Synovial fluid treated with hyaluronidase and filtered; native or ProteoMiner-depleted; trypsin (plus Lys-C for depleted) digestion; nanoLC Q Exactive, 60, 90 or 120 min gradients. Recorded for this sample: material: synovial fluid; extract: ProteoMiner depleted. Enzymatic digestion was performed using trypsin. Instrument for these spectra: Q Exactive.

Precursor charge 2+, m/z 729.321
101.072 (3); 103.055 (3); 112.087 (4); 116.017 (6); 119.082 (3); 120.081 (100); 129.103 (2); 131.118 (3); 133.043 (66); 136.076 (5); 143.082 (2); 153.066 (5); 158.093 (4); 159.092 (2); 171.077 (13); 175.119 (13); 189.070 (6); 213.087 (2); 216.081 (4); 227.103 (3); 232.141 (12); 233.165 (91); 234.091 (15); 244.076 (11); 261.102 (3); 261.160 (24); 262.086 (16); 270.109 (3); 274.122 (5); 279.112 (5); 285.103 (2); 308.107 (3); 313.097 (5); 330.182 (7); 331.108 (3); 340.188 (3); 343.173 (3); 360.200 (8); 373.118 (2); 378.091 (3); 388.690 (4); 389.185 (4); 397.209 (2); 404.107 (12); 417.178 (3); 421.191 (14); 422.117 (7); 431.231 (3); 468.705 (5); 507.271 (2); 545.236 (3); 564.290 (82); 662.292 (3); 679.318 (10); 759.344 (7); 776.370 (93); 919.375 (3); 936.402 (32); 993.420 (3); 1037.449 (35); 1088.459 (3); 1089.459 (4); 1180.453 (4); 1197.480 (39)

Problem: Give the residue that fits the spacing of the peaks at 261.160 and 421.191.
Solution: For a gap of 160.031, the match is cysteine (C) with carbamidomethylation, with residue mass 160.031.

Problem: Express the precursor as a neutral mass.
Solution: Result 1456.627 Da; calc: (m/z − 1.00728) × 2.

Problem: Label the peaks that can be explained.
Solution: 175.12 y1 +R, 232.14 y2 +G, 360.20 y3 +Q, 507.27 y4 +F, 564.29 y5 +G, 679.32 y6 +D, 776.37 y7 +P, 388.69 y7++, 936.40 y8 +C[Carbamidomethyl], 468.71 y8++, 1037.45 y9 +T, 1197.48 y10 +C[Carbamidomethyl], 261.16 b2 +FI, 421.19 b3 +C[Carbamidomethyl], 158.09 y1-NH3, 343.17 y3-NH3, 662.29 y6-NH3, 759.34 y7-NH3, 919.38 y8-NH3, 1180.45 y10-NH3, 233.17 a2, 213.09 int. PD, 234.09 int. C[Carbamidomethyl]T-CO, 244.08 int. C[Carbamidomethyl]T-H2O, 262.09 int. C[Carbamidomethyl]T, 270.11 int. PDG, 274.12 int. IC[Carbamidomethyl], 373.12 int. C[Carbamidomethyl]PD, 404.11 int. C[Carbamidomethyl]TC[Carbamidomethyl]-H2O, 417.18 int. PDGF, 422.12 int. C[Carbamidomethyl]TC[Carbamidomethyl], 545.24 int. PDGFQ, 101.07 Imm-Q, 112.09 Imm-R-NH3, 120.08 Imm-F, 133.04 Imm-C(cam)

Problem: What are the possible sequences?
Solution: FIC[Carbamidomethyl]TC[Carbamidomethyl]PDGFQGR (0.99)

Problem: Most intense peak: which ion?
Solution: The peak at m/z 120.081 is assigned to Imm-F, which represents the immonium ion of phenylalanine.